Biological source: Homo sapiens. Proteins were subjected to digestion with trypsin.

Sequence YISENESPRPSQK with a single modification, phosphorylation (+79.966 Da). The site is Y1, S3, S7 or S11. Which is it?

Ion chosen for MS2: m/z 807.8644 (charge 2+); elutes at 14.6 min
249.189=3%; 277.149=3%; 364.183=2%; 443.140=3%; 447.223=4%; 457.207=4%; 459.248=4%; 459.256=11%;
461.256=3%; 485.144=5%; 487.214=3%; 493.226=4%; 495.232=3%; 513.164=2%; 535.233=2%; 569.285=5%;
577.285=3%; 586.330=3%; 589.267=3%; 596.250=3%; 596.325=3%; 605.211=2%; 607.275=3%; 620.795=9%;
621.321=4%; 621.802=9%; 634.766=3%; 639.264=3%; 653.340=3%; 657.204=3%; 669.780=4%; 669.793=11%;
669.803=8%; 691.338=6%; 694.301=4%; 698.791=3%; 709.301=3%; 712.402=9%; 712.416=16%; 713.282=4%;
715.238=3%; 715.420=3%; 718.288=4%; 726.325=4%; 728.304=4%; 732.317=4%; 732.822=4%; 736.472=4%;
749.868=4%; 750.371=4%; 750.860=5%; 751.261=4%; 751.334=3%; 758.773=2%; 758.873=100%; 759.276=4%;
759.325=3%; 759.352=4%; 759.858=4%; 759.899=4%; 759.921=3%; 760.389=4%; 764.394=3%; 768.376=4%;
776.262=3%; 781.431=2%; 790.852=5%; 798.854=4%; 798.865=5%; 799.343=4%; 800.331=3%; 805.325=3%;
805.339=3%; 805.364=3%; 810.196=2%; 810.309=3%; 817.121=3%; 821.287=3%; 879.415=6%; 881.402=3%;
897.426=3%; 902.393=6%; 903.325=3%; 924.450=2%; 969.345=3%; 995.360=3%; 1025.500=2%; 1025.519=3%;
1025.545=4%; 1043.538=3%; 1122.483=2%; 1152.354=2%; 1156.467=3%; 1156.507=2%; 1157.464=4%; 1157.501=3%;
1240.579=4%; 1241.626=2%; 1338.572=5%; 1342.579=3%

Assigned site S7: YISENES[Phospho]PRPSQK. S7 fits b4 at 493.226, b5 at 607.275 and y7 at 879.415; the alternative, S3, fails to. The site that agrees with y4 at 459.256, y6 at 712.416 and b7 at 903.325 is S7 and not S11. Agreement with y11++ at 669.793, y7 at 879.415 and y11 at 1338.572 is found for S7 but not for Y1.

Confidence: almost certain, 99%
Peak annotations: 364.183 (b3) | 459.256 (y4) | 493.226 (b4) | 577.285 (y10-H3PO4++) | 589.267 (b5-H2O) | 607.275 (b5) | 620.795 (y11-H3PO4++) | 621.802 (b11-H3PO4++) | 669.793 (y11++) | 712.416 (y6) | 726.325 (y12++) | 758.873 (parent-H3PO4++) | 781.431 (y7-H3PO4) | 798.854 (parent-H2O++) | 799.343 (parent-NH3++) | 805.339 (b7-H3PO4) | 879.415 (y7) | 902.393 (b8-H3PO4) | 903.325 (b7) | 1122.483 (y9) | 1156.467 (b9) | 1157.464 (b9 M+1) | 1240.579 (y11-H3PO4) | 1338.572 (y11)